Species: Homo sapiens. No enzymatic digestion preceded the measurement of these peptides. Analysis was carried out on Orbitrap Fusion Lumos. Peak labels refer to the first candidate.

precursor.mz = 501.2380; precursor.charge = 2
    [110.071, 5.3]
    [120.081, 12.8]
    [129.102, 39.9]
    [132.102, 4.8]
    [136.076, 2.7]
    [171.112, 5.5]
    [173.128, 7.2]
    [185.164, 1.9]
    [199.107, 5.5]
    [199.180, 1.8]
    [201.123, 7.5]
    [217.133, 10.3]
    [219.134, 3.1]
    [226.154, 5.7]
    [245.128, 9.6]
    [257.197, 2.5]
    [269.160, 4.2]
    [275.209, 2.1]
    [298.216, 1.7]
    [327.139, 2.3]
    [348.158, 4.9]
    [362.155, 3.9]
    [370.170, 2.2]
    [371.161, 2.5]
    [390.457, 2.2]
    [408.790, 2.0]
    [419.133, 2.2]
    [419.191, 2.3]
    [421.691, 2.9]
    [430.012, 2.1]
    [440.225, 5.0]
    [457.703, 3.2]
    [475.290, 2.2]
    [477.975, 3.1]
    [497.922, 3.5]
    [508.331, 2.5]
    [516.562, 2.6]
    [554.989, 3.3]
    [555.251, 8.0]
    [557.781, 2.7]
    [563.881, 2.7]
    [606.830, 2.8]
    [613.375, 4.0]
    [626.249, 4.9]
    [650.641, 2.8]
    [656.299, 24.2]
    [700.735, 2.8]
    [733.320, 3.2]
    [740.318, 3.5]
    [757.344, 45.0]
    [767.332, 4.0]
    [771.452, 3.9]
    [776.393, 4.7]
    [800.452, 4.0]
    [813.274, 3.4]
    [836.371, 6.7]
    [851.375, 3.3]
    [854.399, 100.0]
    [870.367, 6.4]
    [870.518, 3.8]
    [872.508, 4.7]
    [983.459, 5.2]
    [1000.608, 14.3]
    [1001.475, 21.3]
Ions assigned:
* 132.102 = y1 +L
* 269.160 = y2 +H
* 440.225 = y4 +GN
* 555.251 = y5 +D
* 656.299 = y6 +T
* 757.344 = y7 +T
* 854.399 = y8 +P
* 245.128 = b2 +FP
* 733.320 = b7
* 870.367 = b8 +H
* 740.318 = y7-NH3
* 370.170 = y7-H2O^2
* 419.191 = y8-NH3^2
* 217.133 = a2
* 171.112 = internal PT-CO
* 199.107 = internal PT
* 110.071 = imm(H)
* 120.081 = imm(F)
Candidate: FPTTDGNHL (confidence 99%)
Modified residues: none; Monoisotopic mass: 1000.4614 Da; Precursor mass error: +0.0 ppm; From protein: Inositol polyphosphate-4-phosphatase type I A (INPP4A, Q96PE3); Location: 235-243; Observed mass: 1000.461 Da